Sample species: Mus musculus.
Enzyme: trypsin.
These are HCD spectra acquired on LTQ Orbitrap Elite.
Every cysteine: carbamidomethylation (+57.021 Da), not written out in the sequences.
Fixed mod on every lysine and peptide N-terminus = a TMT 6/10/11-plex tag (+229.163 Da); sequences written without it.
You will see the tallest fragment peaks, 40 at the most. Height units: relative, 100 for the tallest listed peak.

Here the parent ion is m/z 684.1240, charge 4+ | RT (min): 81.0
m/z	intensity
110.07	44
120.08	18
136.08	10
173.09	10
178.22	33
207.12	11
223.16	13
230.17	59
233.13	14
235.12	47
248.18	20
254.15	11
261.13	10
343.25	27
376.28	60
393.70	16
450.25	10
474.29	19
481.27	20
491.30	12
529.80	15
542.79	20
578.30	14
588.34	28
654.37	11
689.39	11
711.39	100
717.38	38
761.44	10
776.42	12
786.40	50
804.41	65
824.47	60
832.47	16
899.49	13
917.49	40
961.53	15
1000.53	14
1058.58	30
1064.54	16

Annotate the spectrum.
y1+ +K at 376.28 | y2+ +D at 491.30 | y3+ +Y at 654.37 | y4+ +G at 711.39 | y5+ +I at 824.47 | y6+ +H at 961.53 | y6++ at 481.27 | y7+ +P at 1058.58 | y7++ at 529.80 | b1+ +L at 343.25 | b2+ +M at 474.29 | b3+ +N at 588.34 | b4+ +E at 717.38 | b5+ +S at 804.41 | b6+ +L at 917.49 | b7+ +M[+15.9949] at 1064.54 | y8-NH3++ at 578.30 | y16-NH3++ at 1000.53 | b5-H2O+ at 786.40 | b6-H2O+ at 899.49 | a5+ at 776.42 | internal TA at 173.09 | internal PH-CO at 207.12 | internal LM[+15.9949]-CO at 233.13 | internal PH at 235.12 | internal LM[+15.9949] at 261.13 | imm(H) at 110.07 | imm(Y) at 136.08 | intact tag at 230.17

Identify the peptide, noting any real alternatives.
LMNESLM[+15.9949]LVTALNPHIGYDK (confidence 0.99)

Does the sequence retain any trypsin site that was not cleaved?
No missed cleavages.

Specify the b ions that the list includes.
b1, b2, b3, b4, b5, b6 and b7.

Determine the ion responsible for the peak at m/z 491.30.
The peak at m/z 491.30 is assigned to y2+, which represents the last 2 residues (DK), charge 1+.